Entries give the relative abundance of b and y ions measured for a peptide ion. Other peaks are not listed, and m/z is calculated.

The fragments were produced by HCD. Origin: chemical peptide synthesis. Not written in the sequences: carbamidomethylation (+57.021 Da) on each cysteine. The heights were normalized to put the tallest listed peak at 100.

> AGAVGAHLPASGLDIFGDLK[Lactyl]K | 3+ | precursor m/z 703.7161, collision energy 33
129.0659[6%] [b2+];147.1128[8%] [y1+];200.1030[23%] [b3+];299.1714[7%] [b4+];347.2289[40%] [y2+];356.1928[2%] [b5+];390.2185[5%] [y6++];423.2350[1%] [b10++];427.2299[2%] [b6+];460.3130[21%] [y3+]
466.7511[1%] [b11++];495.2618[5%] [b12++];551.8038[2%] [b13++];564.2889[19%] [b7+];575.3399[13%] [y4+];609.3173[11%] [b14++];632.3614[76%] [y5+];677.3729[60%] [b8+];716.8878[1%] [y13++];774.4257[5%] [b9+]
779.4298[100%] [y6+];845.4628[19%] [b10+];892.5139[23%] [y7+];905.9885[1%] [y17++];932.4948[8%] [b11+];989.5163[40%] [b12+];1007.5408[37%] [y8+];1019.5520[4%] [y20++];1102.6003[7%] [b13+];1120.6249[2%] [y9+]
1177.6464[3%] [y10+];1217.6273[50%] [b14+];1264.6783[3%] [y11+];1330.7114[5%] [b15+];1335.7155[1%] [y12+];1432.7682[8%] [y13+];1545.8523[1%] [y14+];1762.9122[1%] [b19+]

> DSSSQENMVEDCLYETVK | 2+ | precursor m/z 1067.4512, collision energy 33
147.1128[30%] [y1+];203.0663[21%] [b2+];246.1812[18%] [y2+];290.0983[8%] [b3+];347.2289[50%] [y3+];377.1303[9%] [b4+];476.2715[49%] [y4+];505.1889[11%] [b5+];634.2314[20%] [b6+];639.3348[53%] [y5+]
748.2744[5%] [b7+];752.4189[15%] [y6+];879.3149[23%] [b8+];912.4495[32%] [y7+];1027.4764[40%] [y8+];1156.5190[100%] [y9+];1255.5875[70%] [y10+];1386.6279[32%] [y11+];1500.6709[28%] [y12+];1629.7135[19%] [y13+]

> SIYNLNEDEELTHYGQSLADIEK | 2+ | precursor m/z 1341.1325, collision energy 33
147.1128[34%] [y1+];201.1234[86%] [b2+];276.1554[46%] [y2+];364.1867[50%] [b3+];389.2395[64%] [y3+];478.2296[56%] [b4+];504.2664[79%] [y4+];575.3035[66%] [y5+];591.3137[44%] [b5+];688.3876[20%] [y6+]
775.4196[41%] [y7+];834.3992[12%] [b7+];960.4996[100%] [y9+];1045.9792[13%] [y18++];1102.5214[12%] [y19++];1123.5630[90%] [y10+];1159.5427[15%] [y20++];1241.0745[14%] [y21++];1260.6219[89%] [y11+];1361.6696[61%] [y12+]
1474.7537[28%] [y13+];1732.8389[16%] [y15+];1847.8657[21%] [y16+];1976.9083[16%] [y17+]

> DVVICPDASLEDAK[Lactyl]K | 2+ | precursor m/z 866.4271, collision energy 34
147.1128[3%] [y1+];215.1026[80%] [b2+];314.1711[87%] [b3+];347.2289[10%] [y2+];418.2660[13%] [y3+];427.2551[14%] [b4+];533.2930[14%] [y4+];573.2878[9%] [y10++];662.3356[13%] [y5+];775.4196[10%] [y6+]
808.9136[1%] [y14++];862.4517[15%] [y7+];933.4888[19%] [y8+];1048.5157[12%] [y9+];1145.5685[100%] [y10+]

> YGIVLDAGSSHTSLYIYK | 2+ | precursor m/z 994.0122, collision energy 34
147.1128[48%] [y1+];221.0921[65%] [b2+];310.1761[66%] [y2+];334.1761[100%] [b3+];423.2602[21%] [y3+];433.2445[29%] [b4+];786.4396[23%] [y6+];827.4278[19%] [y15++];887.4873[25%] [y7+];1255.6317[45%] [y11+]
1326.6688[46%] [y12+];1441.6958[44%] [y13+];1554.7799[32%] [y14+]

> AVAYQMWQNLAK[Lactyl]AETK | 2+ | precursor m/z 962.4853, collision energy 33
147.1128[42%] [y1+];171.1128[88%] [b2+];242.1499[100%] [b3+];248.1605[41%] [y2+];405.2133[22%] [b4+];448.2402[64%] [y4+];533.2719[17%] [b5+];648.3563[62%] [y5+];664.3123[10%] [b6+];719.3934[68%] [y6+]
832.4775[37%] [y7+];850.3916[12%] [b7+];946.5204[70%] [y8+];978.4502[6%] [b8+];1074.5790[59%] [y9+];1260.6583[92%] [y10+];1391.6987[51%] [y11+];1519.7573[18%] [y12+];1753.8578[9%] [y14+]

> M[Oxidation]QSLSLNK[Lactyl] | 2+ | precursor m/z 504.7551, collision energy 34
219.1339[100%] [y1+];276.1013[74%] [b2+];333.1768[41%] [y2+];363.1333[42%] [b3+];446.2609[5%] [y3+];476.2173[14%] [b4+];563.2494[23%] [b5+];676.3334[4%] [b6+];790.3763[5%] [b7+]

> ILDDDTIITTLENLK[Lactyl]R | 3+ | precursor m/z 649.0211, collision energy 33
175.1190[44%] [y1+];227.1754[20%] [b2+];342.2024[6%] [b3+];375.2350[20%] [y2+];488.3191[14%] [y3+];602.3621[59%] [y4+];673.3039[40%] [b6+];731.4046[100%] [y5+];786.3880[21%] [b7+];844.4887[43%] [y6+]
899.4720[4%] [b8+];945.5364[47%] [y7+];1046.5841[61%] [y8+];1159.6681[18%] [y9+]

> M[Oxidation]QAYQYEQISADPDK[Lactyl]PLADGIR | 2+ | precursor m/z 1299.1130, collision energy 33
175.1190[55%] [y1+];345.2245[100%] [y3+];347.1384[45%] [b3+];1153.6212[95%] [y10+]

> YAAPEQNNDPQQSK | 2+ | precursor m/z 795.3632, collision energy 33
147.1128[5%] [y1+];234.1448[18%] [y2+];235.1077[56%] [b2+];306.1448[9%] [b3+];362.2034[11%] [y3+];403.1976[1%] [b4+];490.2620[3%] [y4+];529.7467[3%] [y9++];532.2402[1%] [b5+];587.3148[100%] [y5+]
594.2680[1%] [y10++];642.7944[50%] [y11++];660.2988[1%] [b6+];678.3129[13%] [y12++];702.3417[10%] [y6+];774.3417[1%] [b7+];816.3846[10%] [y7+];930.4276[21%] [y8+];1003.4116[1%] [b9+];1058.4861[15%] [y9+]
1187.5287[14%] [y10+];1228.5229[1%] [b11+];1284.5815[33%] [y11+];1355.6187[5%] [y12+];1426.6558[1%] [y13+]

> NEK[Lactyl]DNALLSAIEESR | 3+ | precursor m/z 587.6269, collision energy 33
175.1190[13%] [y1+];244.0928[4%] [b2+];262.1510[20%] [y2+];317.1638[3%] [y5++];337.1430[4%] [b5++];372.6616[10%] [b6++];391.1936[15%] [y3+];429.2036[3%] [b7++];444.2089[10%] [b3+];520.2361[43%] [y4+]
559.2358[5%] [b4+];633.3203[53%] [y5+];673.2787[11%] [b5+];704.3574[37%] [y6+];744.3159[71%] [b6+];791.3893[100%] [y7+];857.4000[19%] [b7+];904.4734[41%] [y8+];1017.5575[4%] [y9+]

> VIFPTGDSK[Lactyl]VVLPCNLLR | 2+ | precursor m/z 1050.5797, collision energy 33
175.1190[100%] [y1+];213.1598[95%] [b2+];288.2030[33%] [y2+];360.2282[14%] [b3+];1116.5935[19%] [b10+];1542.8308[21%] [y13+]

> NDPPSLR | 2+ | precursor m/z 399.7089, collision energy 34
175.1190[41%] [y1+];230.0771[3%] [b2+];236.6475[3%] [y4++];285.1739[1%] [y5++];288.2030[10%] [y2+];375.2350[5%] [y3+];472.2878[100%] [y4+];569.3406[3%] [y5+];684.3675[3%] [y6+]

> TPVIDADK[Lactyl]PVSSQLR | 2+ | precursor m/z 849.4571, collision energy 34
175.1190[12%] [y1+];199.1077[32%] [b2+];288.2030[6%] [y2+];298.1761[67%] [b3+];411.2602[10%] [b4+];503.2936[3%] [y4+];526.2871[9%] [b5+];590.3256[13%] [y5+];597.3243[3%] [b6+];689.3940[5%] [y6+]
712.3512[11%] [b7+];786.4468[100%] [y7+];798.9332[3%] [y14++];912.4673[4%] [b8+];986.5629[45%] [y8+];1101.5898[32%] [y9+];1172.6270[42%] [y10+];1287.6539[94%] [y11+];1400.7380[54%] [y12+];1499.8064[15%] [y13+]